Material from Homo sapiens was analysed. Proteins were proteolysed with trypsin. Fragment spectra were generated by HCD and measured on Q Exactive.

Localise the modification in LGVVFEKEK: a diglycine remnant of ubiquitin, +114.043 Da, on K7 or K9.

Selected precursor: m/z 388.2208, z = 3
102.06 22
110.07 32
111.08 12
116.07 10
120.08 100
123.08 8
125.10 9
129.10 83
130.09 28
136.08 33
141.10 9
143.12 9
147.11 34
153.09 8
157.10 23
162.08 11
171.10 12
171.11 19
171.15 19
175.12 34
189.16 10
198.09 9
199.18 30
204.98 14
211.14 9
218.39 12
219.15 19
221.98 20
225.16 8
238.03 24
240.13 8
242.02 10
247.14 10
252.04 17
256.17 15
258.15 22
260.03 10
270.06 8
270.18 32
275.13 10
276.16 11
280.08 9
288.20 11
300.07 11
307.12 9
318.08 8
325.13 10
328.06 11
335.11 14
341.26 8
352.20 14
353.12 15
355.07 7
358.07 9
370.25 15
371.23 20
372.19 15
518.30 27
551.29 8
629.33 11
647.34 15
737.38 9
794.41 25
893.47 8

K7 is the modified position, so the peptide reads LGVVFEK[+114.0429]EK. It is K7, and not K9, that fits y1 at 147.11 and y2 at 276.16.

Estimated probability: 99%
What each peak is: 102.06: imm. E; 120.08: imm. F; 129.10: y1-H2O; 130.09: y1-NH3; 143.12: a2; 147.11: y1; 171.11: b2; 256.17: GVV internal; 258.15: y2-H2O; 270.18: b3; 276.16: y2; 518.30: y3; 629.33: y4-H2O; 647.34: y4; 794.41: y5; 893.47: y6